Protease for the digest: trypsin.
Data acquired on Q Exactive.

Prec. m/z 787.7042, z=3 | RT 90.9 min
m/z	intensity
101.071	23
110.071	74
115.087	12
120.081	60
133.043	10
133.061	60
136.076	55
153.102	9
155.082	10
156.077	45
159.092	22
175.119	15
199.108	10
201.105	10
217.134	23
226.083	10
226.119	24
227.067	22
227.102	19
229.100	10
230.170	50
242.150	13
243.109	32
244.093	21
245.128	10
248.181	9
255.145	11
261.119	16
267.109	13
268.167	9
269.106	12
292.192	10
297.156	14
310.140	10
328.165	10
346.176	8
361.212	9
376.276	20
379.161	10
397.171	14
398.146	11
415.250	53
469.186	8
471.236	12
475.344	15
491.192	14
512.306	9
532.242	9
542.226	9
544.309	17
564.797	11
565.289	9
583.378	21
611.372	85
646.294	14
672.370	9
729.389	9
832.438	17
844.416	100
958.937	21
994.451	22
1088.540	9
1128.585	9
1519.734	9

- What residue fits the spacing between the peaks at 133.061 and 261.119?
  The step is 128.058; glutamine (Q) has residue mass 128.059 and matches it.

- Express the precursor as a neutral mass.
  2360.091 Da, i.e. (m/z − 1.00728) × 3.

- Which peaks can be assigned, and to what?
  * 133.061 = y1
* 261.119 = y2
* 544.309 = b2
* 672.370 = b3
* 729.389 = b4
* 844.416 = b5
* 1088.540 = b7
* 1519.734 = b11
* 958.937 = b14(2+)
* 994.451 = b15(2+)
* 243.109 = y2-H2O
* 244.093 = y2-NH3
* 328.165 = int PFT-H2O
* 346.176 = int PFT
* 469.186 = int MHEA
* 101.071 = immonium Q
* 110.071 = immonium H
* 120.081 = immonium F
* 133.043 = immonium C(cam)
* 159.092 = immonium W
* 230.170 = cleaved tag

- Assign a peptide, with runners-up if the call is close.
  [TMT6plex]-WQQGDPFTC[Carbamidomethyl]AVMHEALQN (high)

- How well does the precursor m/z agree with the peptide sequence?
  Theoretical m/z = 787.7033, thus error = +1.1 ppm.

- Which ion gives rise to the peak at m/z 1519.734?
  The peak at m/z 1519.734 is assigned to b11, which represents the first 11 residues (WQQGDPFTCAV), charge 1+.

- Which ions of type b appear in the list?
  b2, b3, b4, b5, b7, b11, b14 and b15.